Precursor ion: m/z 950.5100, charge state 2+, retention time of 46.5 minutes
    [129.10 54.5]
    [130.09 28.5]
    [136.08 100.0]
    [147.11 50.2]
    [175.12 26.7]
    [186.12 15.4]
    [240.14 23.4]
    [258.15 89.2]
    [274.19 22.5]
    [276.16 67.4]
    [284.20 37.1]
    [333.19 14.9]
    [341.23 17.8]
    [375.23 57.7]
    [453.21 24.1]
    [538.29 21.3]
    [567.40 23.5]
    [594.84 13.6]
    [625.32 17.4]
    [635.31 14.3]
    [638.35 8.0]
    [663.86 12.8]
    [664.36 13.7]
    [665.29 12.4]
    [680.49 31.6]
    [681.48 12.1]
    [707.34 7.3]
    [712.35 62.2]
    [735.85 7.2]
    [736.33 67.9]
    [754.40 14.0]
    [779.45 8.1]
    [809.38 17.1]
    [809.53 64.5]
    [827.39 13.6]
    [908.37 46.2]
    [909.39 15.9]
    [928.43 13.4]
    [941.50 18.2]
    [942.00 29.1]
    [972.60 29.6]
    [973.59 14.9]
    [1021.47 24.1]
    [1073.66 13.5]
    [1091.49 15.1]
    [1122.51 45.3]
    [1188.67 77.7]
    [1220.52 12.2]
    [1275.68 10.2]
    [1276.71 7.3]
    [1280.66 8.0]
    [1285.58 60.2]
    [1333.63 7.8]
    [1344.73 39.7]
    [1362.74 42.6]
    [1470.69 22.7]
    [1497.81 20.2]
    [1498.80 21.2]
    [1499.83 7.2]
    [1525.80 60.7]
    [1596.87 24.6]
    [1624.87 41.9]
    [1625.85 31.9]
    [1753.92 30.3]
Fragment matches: 147.11: y1 +K, 276.16: y2 +E, 375.23: y3 +V, 538.29: y4 +Y, 625.32: y5 +S, 712.35: y6 +S, 827.39: y7 +D, 928.43: y8 +T, 1091.49: y9 +Y, 1220.52: y10 +E, 1333.63: y11 +L, 341.23: b3 +AIR, 567.40: b5 +LL, 680.49: b6 +L, 809.53: b7 +E, 972.60: b8 +Y, 1188.67: b10 +TD, 594.84: b10++, 638.35: b11++ +S, 1362.74: b12 +S, 1525.80: b13 +Y, 1624.87: b14 +V, 1753.92: b15 +E, 129.10: y1-H2O, 130.09: y1-NH3, 258.15: y2-H2O, 809.38: y7-H2O, 1344.73: b12-H2O, 754.40: b13-H2O++, 1497.81: a13, 1596.87: a14, 941.50: precursor-H2O++, 942.00: precursor-NH3++, 136.08: Imm-Y
What it could be:
1. AIRLLLEYTDSSYVEK (confidence 0.99)
Chemical formula: C86H138N20O28
Calculated mass: 1898.9989 Da
Explained intensity: 65%
From protein: Glutathione S-transferase Mu 5 (GSTM5, P46439)
Taxon: Homo sapiens
Observed mass: 1899.005 Da

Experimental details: The sample was prepared from Homo sapiens. Fragmentation was done with HCD.